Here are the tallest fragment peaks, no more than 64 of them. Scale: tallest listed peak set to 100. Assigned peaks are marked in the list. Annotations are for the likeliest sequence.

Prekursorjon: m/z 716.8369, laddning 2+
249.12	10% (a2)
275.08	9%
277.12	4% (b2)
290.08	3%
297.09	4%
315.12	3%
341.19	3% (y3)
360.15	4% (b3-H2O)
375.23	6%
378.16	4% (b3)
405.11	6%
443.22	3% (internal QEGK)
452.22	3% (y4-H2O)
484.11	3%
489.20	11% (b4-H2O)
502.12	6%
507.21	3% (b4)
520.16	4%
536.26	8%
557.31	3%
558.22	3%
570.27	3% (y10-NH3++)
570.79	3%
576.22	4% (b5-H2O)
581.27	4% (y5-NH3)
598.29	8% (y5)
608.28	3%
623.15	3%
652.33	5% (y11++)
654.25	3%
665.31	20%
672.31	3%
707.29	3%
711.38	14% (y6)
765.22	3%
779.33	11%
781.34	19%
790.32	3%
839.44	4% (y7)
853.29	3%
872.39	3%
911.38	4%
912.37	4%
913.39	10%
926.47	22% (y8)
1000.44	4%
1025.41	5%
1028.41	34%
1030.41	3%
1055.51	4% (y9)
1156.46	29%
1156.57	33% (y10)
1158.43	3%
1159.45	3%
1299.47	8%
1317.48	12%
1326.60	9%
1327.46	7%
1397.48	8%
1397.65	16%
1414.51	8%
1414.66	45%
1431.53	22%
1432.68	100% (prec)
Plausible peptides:
1. EFTESQLQEGKH - 0.99
Modified residues: none
Chemical formula: C61H93N17O23
Error: -2.6 ppm
Matched intensity: 40%
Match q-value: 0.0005
Neutral mass: 1431.659 Da
Peptide ends: one end was not made by the enzyme

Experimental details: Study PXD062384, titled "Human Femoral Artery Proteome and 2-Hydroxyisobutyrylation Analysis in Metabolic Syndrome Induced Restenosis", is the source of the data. Sample from Homo sapiens. Proteins were digested with trypsin. Source instrument: timsTOF Pro. Charge deconvolution was applied to those fragments whose charge was readable.